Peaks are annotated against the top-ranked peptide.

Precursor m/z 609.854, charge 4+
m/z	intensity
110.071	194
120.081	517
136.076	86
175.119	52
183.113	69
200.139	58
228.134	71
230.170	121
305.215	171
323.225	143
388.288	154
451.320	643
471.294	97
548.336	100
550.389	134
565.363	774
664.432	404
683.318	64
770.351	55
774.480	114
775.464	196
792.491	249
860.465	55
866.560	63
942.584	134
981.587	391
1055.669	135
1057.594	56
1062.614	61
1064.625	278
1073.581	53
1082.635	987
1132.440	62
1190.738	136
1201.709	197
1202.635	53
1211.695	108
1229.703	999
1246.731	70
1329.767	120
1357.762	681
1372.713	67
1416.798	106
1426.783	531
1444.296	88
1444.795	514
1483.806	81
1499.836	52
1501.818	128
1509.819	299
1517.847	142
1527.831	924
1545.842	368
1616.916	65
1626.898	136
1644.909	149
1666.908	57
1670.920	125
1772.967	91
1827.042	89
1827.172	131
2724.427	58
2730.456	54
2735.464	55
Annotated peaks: 451.32 = y1 +K[TMTpro], 565.36 = y2 +N, 664.43 = y3 +V, 792.49 = y4 +Q, 866.56 = b2 +[TMTpro]-EK[TMTpro], 981.59 = b3 +D, 1082.64 = b4 +T, 1229.70 = b5 +F, 1357.76 = b6 +Q, 1444.80 = b7 +S, 1545.84 = b8 +T, 1644.91 = b9 +V, 1772.97 = b10 +Q, 548.34 = y2-NH3, 774.48 = y4-H2O, 775.46 = y4-NH3, 1062.61 = y7-NH3, 1064.63 = b4-H2O, 1211.70 = b5-H2O, 1426.78 = b7-H2O, 1527.83 = b8-H2O, 1626.90 = b9-H2O, 1201.71 = a5, 1329.77 = a6, 1416.80 = a7, 1517.85 = a8, 1616.92 = a9, 200.14 = internal-VQ-CO, 228.13 = internal-VQ, 120.08 = imm(F), 305.22 = intact tag
Candidate peptides:
1) [TMTpro]-EK[TMTpro]DTFQSTVQVNK[TMTpro]: very strong, 99%
PTMs: a TMTpro tag on the N-terminus, a TMTpro tag on K2 and a TMTpro tag on K13
Calculated monoisotopic mass: 2435.3842 Da
Bonds covered: 11 of 12
Observed mass: 2435.387 Da

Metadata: Species of origin: Rattus norvegicus. Sample conditions: material: hippocampus; time: young adult (8 weeks old at start); tmt mix: ethanol gavage and water gavage rats; fraction: 5. The enzyme used for digestion was trypsin. The experiment used Q Exactive HF as its mass spectrometer.